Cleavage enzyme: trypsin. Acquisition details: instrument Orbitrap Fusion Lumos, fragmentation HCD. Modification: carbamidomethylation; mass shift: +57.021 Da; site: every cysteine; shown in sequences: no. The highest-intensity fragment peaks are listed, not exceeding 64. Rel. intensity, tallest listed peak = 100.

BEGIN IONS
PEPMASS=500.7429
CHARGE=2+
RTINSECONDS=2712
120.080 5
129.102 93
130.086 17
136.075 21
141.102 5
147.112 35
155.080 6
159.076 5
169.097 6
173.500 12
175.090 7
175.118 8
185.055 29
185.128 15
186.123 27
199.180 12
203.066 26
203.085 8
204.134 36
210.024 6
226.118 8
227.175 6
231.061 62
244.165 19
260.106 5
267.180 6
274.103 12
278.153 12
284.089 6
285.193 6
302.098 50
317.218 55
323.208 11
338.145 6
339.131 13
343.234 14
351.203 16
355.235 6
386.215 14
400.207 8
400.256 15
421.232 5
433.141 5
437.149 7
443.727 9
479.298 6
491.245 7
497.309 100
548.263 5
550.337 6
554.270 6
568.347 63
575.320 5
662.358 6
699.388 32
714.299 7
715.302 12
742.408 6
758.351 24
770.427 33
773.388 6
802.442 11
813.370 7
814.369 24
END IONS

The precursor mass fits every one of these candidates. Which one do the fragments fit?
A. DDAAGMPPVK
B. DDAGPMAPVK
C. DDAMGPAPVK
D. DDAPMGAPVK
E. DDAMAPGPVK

Choice E, DDAMAPGPVK.

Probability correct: 99%
Peak labels: 497.309 [y(5)], 129.102 [y(1)-H2O], 568.347 [y(6)], 231.061 [b(2)], 302.098 [b(3)], 147.112 [y(1)], 770.427 [y(8)], 699.388 [y(7)], 203.066 [a(2)], 130.086 [y(1)-NH3], 351.203 [internal PGPV], 400.256 [y(4)], 343.234 [y(3)], 274.103 [a(3)], 226.118 [internal APG], 203.085 [internal AM], 175.090 [internal AM-CO], 169.097 [internal AP], 155.080 [internal PG], 284.089 [b(3)-H2O], 141.102 [internal AP-CO], 433.141 [b(4)]